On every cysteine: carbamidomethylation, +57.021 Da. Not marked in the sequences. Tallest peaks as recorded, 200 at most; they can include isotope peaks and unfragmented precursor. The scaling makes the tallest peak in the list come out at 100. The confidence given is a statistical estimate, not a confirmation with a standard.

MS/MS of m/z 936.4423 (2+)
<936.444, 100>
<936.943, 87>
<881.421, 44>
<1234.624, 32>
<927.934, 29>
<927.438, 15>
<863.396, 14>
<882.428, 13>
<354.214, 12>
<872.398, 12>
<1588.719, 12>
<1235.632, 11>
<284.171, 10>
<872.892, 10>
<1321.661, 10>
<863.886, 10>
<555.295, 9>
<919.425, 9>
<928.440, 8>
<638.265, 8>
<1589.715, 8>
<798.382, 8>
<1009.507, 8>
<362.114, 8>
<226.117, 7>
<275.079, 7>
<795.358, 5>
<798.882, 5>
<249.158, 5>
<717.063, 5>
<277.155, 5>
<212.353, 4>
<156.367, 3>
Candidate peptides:
1. YLCNSPQKPNDRDHK (firm)
Chemical formula: C78H122N26O26S
Monoisotopic mass: 1870.8744 Da
Intensity explained: 89%
Bond coverage: 8 of 14
Source protein: Long-chain fatty acid transport protein 2 (SLC27A2, O14975)
Protein positions: 318-332
Organism: Homo sapiens
Neutral mass: 1870.870 Da
Residues whose order the peaks leave open: Y1-L2, C3-N4, P6-Q7, P9-D11, R12-D13
Fragment matches:
y2	284.171
y4	555.295
y7	881.421
y8	1009.507
y10	1234.624
y11	1321.661
y13++	798.382
b2	277.155
b5	638.265
b13	1588.719
b14++	863.396
a2	249.158
p-H2O++	927.438
p-NH3++	927.934
p++	936.444
int(PQ)	226.117
int(CN)	275.079
int(PQK)	354.214
int(CNS)	362.114
y13++ 13C	798.882
y7 13C	882.428
p-NH3++ 13C	928.440
p++ 13C	936.943
y10 13C	1235.632
b13 13C	1589.715

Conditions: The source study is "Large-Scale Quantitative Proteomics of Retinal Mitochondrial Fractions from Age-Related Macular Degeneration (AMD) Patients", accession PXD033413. Biological source: Homo sapiens. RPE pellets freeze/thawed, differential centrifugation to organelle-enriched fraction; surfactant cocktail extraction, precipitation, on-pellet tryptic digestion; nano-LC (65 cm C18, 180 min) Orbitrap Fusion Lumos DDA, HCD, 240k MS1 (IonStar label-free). The sample: material: retinal pigment epithelium, organelle-enriched fraction; clinical group: no AMD (Minnesota Grading System stage 1). Cleavage enzyme: trypsin. The experiment used Orbitrap Fusion Lumos as its mass spectrometer.